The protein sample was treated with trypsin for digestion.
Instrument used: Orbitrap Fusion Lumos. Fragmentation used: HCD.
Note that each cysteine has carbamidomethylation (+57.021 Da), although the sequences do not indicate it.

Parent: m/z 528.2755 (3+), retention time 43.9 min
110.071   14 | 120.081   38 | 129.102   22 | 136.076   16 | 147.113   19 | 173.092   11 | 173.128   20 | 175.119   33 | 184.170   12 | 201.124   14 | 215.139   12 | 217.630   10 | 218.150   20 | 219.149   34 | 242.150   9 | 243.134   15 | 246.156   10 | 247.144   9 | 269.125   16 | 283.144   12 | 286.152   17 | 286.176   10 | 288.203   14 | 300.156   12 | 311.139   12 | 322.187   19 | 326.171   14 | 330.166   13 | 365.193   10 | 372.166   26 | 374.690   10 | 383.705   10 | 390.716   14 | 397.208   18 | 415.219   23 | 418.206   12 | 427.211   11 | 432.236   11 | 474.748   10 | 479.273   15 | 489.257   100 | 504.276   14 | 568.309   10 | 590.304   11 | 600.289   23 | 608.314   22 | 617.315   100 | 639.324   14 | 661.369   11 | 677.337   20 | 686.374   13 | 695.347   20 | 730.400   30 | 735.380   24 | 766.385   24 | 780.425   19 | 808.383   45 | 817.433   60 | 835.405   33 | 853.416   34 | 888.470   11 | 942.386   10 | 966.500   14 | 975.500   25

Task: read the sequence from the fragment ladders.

The 3+ precursor at m/z 528.2755 corresponds to a neutral mass of 1581.805 Da.

With water plus a proton (19.018) as the starting point, the y ladder from the C-terminus reads:
y1 175.119: +156.101 = R
y2 246.156: +71.037 = A
y3 432.236: +186.080 = W
y4 489.257: +57.021 = G
y5 617.315: +128.058 = Q
y6 730.400: +113.085 = L/I
y7 817.433: +87.033 = S
y8 888.470: +71.037 = A
y9 975.500: +87.030 = S
The last y ion falls 607.31 short of MH+, which corresponds to a gap, left open

b ladder (N-terminus first), start = proton (1.007):
b2 286.152: +285.145 = a gap that fits E + R, or V + W (order open)
b ion 608.314: +322.162 = a gap, left open
b ion 695.347: +87.033 = S
b ion 766.385: +71.038 = A
b ion 853.416: +87.031 = S
b ion 966.500: +113.084 = L/I

These steps get as far as <gap 285.145><gap 322.162>SASLQGWAR, leaving the gaps open. L = Leu or Ile.

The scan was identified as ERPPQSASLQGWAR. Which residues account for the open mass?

285.145 = ER (calculated 285.144)
322.162 = PPQ (calculated 322.164)
The peptide's calculated mass is 1581.801 Da.

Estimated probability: 0.99
Peak identities:
173.128 internal SL-CO
175.119 y1
201.124 internal SL
242.150 internal LQ
246.156 y2
269.125 b2-NH3
286.152 b2
365.193 b3-H2O
372.166 internal QGW
374.690 b7-H2O++
418.206 b8-H2O++
427.211 b8++
432.236 y3
474.748 b9-H2O++
479.273 internal RPPQ
489.257 y4
590.304 b5-H2O
600.289 y5-NH3
608.314 b5
617.315 y5
677.337 b6-H2O
695.347 b6
730.400 y6
766.385 b7
817.433 y7
835.405 b8-H2O
853.416 b8
888.470 y8
966.500 b9
975.500 y9